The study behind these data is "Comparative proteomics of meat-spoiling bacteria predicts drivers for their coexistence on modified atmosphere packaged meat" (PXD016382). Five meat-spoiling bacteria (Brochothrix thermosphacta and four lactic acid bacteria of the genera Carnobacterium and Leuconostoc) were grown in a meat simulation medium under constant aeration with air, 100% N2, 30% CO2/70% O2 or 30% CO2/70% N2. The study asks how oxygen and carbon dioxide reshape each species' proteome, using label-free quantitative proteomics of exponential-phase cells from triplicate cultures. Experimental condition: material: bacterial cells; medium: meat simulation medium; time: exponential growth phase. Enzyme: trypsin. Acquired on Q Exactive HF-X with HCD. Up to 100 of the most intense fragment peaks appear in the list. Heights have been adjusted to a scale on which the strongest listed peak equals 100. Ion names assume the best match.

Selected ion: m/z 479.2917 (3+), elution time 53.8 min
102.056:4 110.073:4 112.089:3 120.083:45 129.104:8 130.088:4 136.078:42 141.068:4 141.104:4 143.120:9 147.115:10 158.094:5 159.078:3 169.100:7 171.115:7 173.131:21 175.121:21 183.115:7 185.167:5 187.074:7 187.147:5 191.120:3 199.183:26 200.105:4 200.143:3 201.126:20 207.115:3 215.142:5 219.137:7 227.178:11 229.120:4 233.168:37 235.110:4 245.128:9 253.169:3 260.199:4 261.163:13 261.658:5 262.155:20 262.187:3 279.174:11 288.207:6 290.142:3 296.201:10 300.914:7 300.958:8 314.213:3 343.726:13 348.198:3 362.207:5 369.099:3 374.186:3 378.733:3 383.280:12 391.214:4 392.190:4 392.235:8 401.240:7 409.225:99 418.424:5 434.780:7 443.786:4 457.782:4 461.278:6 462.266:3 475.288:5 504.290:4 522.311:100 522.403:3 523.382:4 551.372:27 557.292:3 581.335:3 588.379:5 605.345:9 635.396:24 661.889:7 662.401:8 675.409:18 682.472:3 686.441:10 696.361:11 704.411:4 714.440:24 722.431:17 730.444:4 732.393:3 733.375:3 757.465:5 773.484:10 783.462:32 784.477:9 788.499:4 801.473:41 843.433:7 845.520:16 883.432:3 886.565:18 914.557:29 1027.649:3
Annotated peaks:
| m/z | ion |
|---|---|
| 175.12 | y1+ +R |
| 262.16 | y2+ +S |
| 409.23 | y3+ +F |
| 522.31 | y4+ +L |
| 261.66 | y4++ |
| 635.40 | y5+ +L |
| 722.43 | y6+ +S |
| 605.35 | y10++ |
| 661.89 | y11++ +L |
| 227.18 | b2+ +LL |
| 383.28 | b3+ +R |
| 551.37 | b5+ +PA |
| 714.44 | b6+ +Y |
| 801.47 | b7+ +S |
| 401.24 | b7++ |
| 914.56 | b8+ +L |
| 457.78 | b8++ |
| 1027.65 | b9+ +L |
| 158.09 | y1-NH3+ |
| 245.13 | y2-NH3+ |
| 391.21 | y3-H2O+ |
| 783.46 | b7-H2O+ |
| 392.24 | b7-H2O++ |
| 199.18 | a2+ |
| 523.38 | a5+ |
| 686.44 | a6+ |
| 886.57 | a8+ |
| 141.10 | PA-CO internal |
| 169.10 | PA internal |
| 173.13 | SL-CO internal |
| 183.12 | SL-H2O internal |
| 201.13 | SL internal |
| 207.12 | AY-CO internal |
| 233.17 | LF-CO internal |
| 235.11 | AY internal |
| 261.16 | LF internal |
| 296.20 | SLL-H2O internal |
| 314.21 | SLL internal |
| 348.20 | LFS internal |
| 112.09 | Imm-R-NH3 |
| 120.08 | Imm-F |
| 136.08 | Imm-Y |
ID: LLRPAYSLLFSR
Certainty: confident, 99%
Competing matches: nothing close
Modified residues: none | Error: +12.9 ppm | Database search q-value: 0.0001 | Protein: Polyprenyl synthetase family protein (RAK27_12680, A0AAW9K442) | Species: Carnobacterium maltaromaticum | Precursor neutral mass: 1434.853 Da | Order not fixed by the main ion series: P4-A5